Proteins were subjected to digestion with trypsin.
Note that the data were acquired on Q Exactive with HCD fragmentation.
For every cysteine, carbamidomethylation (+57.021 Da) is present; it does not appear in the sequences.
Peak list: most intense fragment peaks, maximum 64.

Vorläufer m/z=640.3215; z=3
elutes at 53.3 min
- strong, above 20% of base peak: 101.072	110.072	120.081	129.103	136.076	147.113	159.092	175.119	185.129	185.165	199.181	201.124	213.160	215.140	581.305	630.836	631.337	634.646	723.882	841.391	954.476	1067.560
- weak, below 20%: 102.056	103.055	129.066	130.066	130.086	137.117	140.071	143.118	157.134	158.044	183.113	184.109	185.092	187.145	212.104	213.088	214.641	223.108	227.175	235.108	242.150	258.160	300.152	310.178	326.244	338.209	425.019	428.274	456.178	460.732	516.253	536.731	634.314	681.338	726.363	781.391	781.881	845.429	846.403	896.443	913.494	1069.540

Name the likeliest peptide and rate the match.
QTQDWVLQSFEEPRR
Confidence: confident

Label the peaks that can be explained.
m/z 175.119: y1
m/z 428.274: y3
m/z 214.641: y3 2+
m/z 460.732: y7 2+
m/z 581.305: y9 2+
m/z 630.836: y10 2+
m/z 723.882: y11 2+
m/z 781.391: y12 2+
m/z 845.429: y13 2+
m/z 516.253: y8-NH3 2+
m/z 212.104: b2-H2O
m/z 213.088: b2-NH3
m/z 456.178: b4-NH3
m/z 101.072: a1
m/z 634.314: precursor-H2O 3+
m/z 634.646: precursor-NH3 3+
m/z 102.056: imm E
m/z 120.081: imm F
m/z 159.092: imm W
m/z 631.337: y10 2+ isotope